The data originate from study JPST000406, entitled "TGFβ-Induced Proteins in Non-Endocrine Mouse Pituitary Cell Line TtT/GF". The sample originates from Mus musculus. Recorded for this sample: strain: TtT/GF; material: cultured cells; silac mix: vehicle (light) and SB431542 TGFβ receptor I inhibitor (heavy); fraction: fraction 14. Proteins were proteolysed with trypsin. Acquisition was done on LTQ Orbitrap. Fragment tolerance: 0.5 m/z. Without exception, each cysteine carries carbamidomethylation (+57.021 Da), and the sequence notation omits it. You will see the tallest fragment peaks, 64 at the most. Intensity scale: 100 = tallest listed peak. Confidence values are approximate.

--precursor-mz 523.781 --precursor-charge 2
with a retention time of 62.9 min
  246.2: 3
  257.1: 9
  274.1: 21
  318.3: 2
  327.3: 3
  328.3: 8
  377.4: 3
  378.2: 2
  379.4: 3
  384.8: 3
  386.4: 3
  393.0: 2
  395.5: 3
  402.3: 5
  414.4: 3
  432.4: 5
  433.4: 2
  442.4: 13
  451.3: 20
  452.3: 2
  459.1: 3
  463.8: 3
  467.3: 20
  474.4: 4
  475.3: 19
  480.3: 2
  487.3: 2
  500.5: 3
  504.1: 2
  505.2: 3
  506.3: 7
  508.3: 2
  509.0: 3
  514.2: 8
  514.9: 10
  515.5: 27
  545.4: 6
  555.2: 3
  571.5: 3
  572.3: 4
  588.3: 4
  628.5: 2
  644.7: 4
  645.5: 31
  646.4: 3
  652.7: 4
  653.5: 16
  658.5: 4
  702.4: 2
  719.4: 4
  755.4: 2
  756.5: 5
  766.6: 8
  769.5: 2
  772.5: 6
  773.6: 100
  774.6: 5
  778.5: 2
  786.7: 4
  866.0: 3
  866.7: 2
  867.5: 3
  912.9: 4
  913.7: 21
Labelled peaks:
ion	m/z
y(2)	328.3
y(3)	475.3
y(5)	645.5
y(6)	773.6
y(7)^2+	467.3
b(2)	274.1
b(3)	402.3
b(5)	572.3
b(6)	719.4
y(4)-17	571.5
y(5)-17	628.5
y(6)-17	756.5
b(5)-17	555.2
b(6)-17	702.4
a(2)	246.2
p-18^2+	514.9
y(5) isotope	646.4
y(6) isotope	774.6
Potential peptides:
#1 LCQGLFFR[Label:13C(6)], probability 99%
Calculated monoisotopic mass: 1045.5475 Da
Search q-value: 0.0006
Protein: Hypoxia up-regulated protein 1 (Hyou1, Q9JKR6)